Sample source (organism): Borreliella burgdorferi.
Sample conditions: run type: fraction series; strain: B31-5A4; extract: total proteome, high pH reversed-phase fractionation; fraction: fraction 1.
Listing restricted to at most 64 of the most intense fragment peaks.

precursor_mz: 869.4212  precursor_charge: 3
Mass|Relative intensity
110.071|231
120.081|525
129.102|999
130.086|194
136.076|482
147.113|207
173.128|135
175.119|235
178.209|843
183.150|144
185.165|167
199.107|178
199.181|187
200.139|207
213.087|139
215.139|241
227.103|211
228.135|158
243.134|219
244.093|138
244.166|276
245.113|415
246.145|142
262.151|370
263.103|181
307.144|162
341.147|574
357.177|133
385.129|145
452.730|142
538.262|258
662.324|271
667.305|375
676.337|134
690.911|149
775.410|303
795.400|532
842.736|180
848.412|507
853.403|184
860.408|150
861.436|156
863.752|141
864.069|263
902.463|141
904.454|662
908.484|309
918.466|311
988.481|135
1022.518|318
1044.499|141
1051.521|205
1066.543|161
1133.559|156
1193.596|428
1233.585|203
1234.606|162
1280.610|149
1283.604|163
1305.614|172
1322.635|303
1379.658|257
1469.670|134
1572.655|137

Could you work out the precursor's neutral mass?
In daltons, 2605.242, from (m/z − 1.00728) × 3.

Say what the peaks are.
175.12,y1+ +R
262.15,y2+ +S
538.26,y4+ +FE
667.31,y5+ +E
795.40,y6+ +K
908.48,y7+ +L
1022.52,y8+ +N
1193.60,y10+ +GN
1322.64,y11+ +E
1469.67,y12+ +M(ox)
1305.61,y11-NH3+
120.08,imm F
136.08,imm Y

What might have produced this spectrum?
(ac)-GRYEIIEFSM(ox)EGNNLKEFESR (fairly confident)